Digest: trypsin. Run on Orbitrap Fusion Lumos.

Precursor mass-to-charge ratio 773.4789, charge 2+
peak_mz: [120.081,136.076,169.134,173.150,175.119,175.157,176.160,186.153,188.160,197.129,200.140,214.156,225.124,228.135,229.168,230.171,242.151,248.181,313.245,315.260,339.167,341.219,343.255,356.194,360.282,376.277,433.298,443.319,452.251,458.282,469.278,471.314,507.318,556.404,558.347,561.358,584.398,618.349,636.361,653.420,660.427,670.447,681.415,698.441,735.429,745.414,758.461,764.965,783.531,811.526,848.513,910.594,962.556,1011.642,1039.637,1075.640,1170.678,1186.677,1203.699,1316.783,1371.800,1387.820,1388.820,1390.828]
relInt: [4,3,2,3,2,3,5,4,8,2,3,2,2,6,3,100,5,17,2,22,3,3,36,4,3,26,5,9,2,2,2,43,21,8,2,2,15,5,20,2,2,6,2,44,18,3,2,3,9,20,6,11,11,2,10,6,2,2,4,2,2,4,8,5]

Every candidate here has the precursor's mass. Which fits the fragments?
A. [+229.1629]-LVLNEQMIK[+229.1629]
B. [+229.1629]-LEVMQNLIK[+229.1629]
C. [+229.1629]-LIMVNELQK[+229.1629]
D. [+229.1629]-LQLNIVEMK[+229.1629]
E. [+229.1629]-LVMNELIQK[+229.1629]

D; [+229.1629]-LQLNIVEMK[+229.1629].

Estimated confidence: secure
What each peak is:
| m/z | ion |
|---|---|
| 230.171 | intact tag |
| 698.441 | b4 |
| 471.314 | b2 |
| 343.255 | b1 |
| 376.277 | y1 |
| 315.260 | a1 |
| 507.318 | y2 |
| 636.361 | y3 |
| 811.526 | b5 |
| 735.429 | y4 |
| 584.398 | b3 |
| 910.594 | b6 |
| 962.556 | y6 |
| 1039.637 | b7 |
| 783.531 | a5 |
| 443.319 | a2 |
| 556.404 | a3 |
| 1075.640 | y7 |
| 670.447 | a4 |
| 848.513 | y5 |
| 228.135 | int(LN) |
| 242.151 | int(QL) |
| 618.349 | y3-H2O |
| 356.194 | int(QLN) |
| 1203.699 | y8 |
| 764.965 | parent-NH3++ |
| 200.140 | int(LN-CO) |
| 341.219 | int(LNI) |
| 1170.678 | b8 |
| 681.415 | b4-NH3 |
| 1186.677 | y8-NH3 |
| 469.278 | int(QLNI) |
| 1011.642 | a7 |
| 214.156 | int(QL-CO) |